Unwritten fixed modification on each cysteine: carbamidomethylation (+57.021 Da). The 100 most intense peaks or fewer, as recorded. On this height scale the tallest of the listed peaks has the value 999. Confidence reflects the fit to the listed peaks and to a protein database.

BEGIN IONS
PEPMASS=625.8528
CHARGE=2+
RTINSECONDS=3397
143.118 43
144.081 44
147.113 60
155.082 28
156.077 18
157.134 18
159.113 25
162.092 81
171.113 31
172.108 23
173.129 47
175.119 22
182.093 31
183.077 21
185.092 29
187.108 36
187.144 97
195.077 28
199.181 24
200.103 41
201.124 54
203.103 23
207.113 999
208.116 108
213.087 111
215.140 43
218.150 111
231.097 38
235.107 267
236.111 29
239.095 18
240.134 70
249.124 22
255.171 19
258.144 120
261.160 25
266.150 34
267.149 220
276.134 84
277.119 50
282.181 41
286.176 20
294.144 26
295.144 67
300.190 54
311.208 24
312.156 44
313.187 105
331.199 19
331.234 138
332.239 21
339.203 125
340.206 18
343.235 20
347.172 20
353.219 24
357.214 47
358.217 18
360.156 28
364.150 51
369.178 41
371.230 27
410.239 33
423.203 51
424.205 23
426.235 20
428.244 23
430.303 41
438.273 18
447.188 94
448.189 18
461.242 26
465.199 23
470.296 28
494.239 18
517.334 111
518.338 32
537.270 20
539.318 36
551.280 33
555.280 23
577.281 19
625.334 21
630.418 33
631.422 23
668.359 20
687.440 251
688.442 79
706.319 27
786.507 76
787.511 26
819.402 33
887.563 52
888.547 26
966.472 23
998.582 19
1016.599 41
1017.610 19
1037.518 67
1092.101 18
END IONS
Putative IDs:
1. SFETVGISVLAK: very high, 99%
Calculated monoisotopic mass: 1249.6918 Da
Bonds covered: 10 of 11
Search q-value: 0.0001
Organism: Madurella mycetomatis
Residues whose order the peaks leave open: S1-F2
Peak identities:
- 147.113: y1 +K
- 218.150: y2 +A
- 331.234: y3 +L
- 430.303: y4 +V
- 517.334: y5 +S
- 630.418: y6 +I
- 687.440: y7 +G
- 786.507: y8 +V
- 887.563: y9 +T
- 1016.599: y10 +E
- 235.107: b2 +SF
- 364.150: b3 +E
- 465.199: b4 +T
- 201.124: y2-NH3
- 998.582: y10-H2O
- 447.188: b4-H2O
- 207.113: a2
- 143.118: internal GI-CO
- 159.113: internal SV-CO
- 171.113: internal GI
- 187.108: internal SV
- 203.103: internal ET-CO
- 213.087: internal ET-H2O
- 231.097: internal ET
- 240.134: internal TVG-H2O
- 249.124: internal FE-CO
- 258.144: internal TVG
- 277.119: internal FE
- 282.181: internal ISV-H2O
- 300.190: internal ISV
- 357.214: internal VGIS
- 371.230: internal TVGI
- 208.116: a2 isotope
- 236.111: b2 isotope
- 332.239: y3 isotope
- 358.217: internal VGIS isotope
- 448.189: b4-H2O isotope
- 518.338: y5 isotope
- 631.422: y6 isotope
- 688.442: y7 isotope
- 787.511: y8 isotope
- 1017.610: y10 isotope

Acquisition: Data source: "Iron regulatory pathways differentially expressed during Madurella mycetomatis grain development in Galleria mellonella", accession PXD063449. Organism of origin: Madurella mycetomatis. The sample: strain: MM55; material: mycelia; treatment: iron limitation; time: 7 days; medium: iron-deplete yeast nitrogen base with glucose and glutamine, pH 6.5; extract: SDS lysate, FASP tryptic digest. Digestion was done with trypsin. Instrument: Q Exactive, HCD.